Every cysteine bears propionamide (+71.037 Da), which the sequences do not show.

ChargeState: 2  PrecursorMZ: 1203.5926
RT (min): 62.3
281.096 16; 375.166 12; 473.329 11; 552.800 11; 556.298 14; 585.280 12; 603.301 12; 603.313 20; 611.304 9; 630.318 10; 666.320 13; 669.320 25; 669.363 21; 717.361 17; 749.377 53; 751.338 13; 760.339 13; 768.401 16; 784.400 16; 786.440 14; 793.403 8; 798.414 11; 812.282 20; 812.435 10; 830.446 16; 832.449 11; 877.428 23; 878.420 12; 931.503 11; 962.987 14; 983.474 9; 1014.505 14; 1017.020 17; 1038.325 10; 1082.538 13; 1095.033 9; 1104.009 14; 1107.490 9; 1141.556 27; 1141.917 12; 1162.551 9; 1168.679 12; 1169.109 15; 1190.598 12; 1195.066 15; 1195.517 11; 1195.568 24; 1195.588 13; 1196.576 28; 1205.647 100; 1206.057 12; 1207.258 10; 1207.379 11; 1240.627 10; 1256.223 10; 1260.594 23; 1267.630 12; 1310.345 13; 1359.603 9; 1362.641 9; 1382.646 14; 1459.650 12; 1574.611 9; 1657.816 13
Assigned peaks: y6 749.377, y7 877.428, y8 1014.505, b3 375.166, b6 717.361, b7 830.446, b8 931.503, b15 1657.816, y5-NH3 585.280, b7-H2O 812.435, precursor-NH3^2 1195.066, precursor-NH3^2 13C 1195.568
Candidate sequences:
1. SICTLQITDTTGSHQFPAMQR (90%)
Calculated mass: 2405.1468 Da
Precursor error: +9.9 ppm
Share of listed intensity explained: 22%
Backbone bonds with an ion: 7 of 20
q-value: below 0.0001
Source protein: GTP-binding protein Di-Ras2 (DIRAS2, Q96HU8)
Residues: 53-73

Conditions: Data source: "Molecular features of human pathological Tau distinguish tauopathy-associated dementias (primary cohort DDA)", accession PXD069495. Biological source: Homo sapiens. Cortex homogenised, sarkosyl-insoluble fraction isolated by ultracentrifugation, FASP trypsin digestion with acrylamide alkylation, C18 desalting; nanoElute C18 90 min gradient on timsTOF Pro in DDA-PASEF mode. Proteins were subjected to digestion with trypsin. Instrument for these spectra: timsTOF Pro.